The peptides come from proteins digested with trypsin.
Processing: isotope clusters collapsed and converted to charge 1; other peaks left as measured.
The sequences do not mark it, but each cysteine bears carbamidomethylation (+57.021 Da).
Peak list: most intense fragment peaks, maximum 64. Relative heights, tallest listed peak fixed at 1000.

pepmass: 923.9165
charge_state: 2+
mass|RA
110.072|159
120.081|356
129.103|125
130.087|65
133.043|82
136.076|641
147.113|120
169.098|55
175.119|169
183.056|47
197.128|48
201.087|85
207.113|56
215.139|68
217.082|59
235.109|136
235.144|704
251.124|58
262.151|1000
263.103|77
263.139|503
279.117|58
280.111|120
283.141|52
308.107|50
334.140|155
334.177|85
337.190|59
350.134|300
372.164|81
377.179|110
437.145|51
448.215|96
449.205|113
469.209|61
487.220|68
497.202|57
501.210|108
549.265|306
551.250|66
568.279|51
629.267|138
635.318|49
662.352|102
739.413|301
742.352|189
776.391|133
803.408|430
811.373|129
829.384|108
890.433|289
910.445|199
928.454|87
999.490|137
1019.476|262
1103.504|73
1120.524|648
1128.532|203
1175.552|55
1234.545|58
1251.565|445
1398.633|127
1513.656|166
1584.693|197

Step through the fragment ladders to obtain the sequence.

The uncharged mass of the precursor at m/z 923.9165 (2+) is 1845.818 Da.

y series | from C-terminus | start H2O + H+ (19.018):
y1 175.119: +156.101 = R
y2 262.151: +87.032 = S
y3 377.179: +115.028 = D
y4 448.215: +71.036 = A
y5 549.265: +101.050 = T
y6 662.352: +113.087 = L/I
y7 776.391: +114.039 = N
y8 890.433: +114.042 = N
y9 1019.476: +129.043 = E
y10 1120.524: +101.048 = T
y11 1251.565: +131.041 = M
y12 1398.633: +147.068 = F
y13 1513.656: +115.023 = D
y14 1584.693: +71.037 = A
Beyond the last y ion, up to the whole peptide (MH+): 262.13 = a gap that fits V + Y (order open)

b series, read from the N-terminus, beginning at a proton (1.007):
b2 263.139: +262.132 = a gap that fits V + Y (order open)
b3 334.177: +71.038 = A
b4 449.205: +115.028 = D

Combined: [262.132]ADFMTENNLTADSR. These steps give only the mass of each gap. Read L as L or I.

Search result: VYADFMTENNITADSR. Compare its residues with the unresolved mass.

262.132 = VY (calculated 262.132)
Its calculated mass is 1845.820 Da, and the precursor gives 1845.818.

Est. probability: 99%
Ions assigned:
262.151,y2
235.144,a2
1120.524,y10
136.076,Y immonium
263.139,b2
1251.565,y11
120.081,F immonium
549.265,y5
350.134,internal-YAD
890.433,y8
1019.476,y9
1584.693,y14
175.119,y1
1513.656,y13
334.140,internal-ADF
235.109,internal-YA
776.391,y7
1398.633,y12
449.205,b4
377.179,y3
662.352,y6
448.215,y4
334.177,b3
263.103,internal-DF
1103.504,y10-NH3
215.139,internal-IT
1234.545,y11-NH3
279.117,internal-FM
251.124,internal-FM-CO
497.202,internal-YADF
207.113,internal-YA-CO
197.128,internal-IT-H2O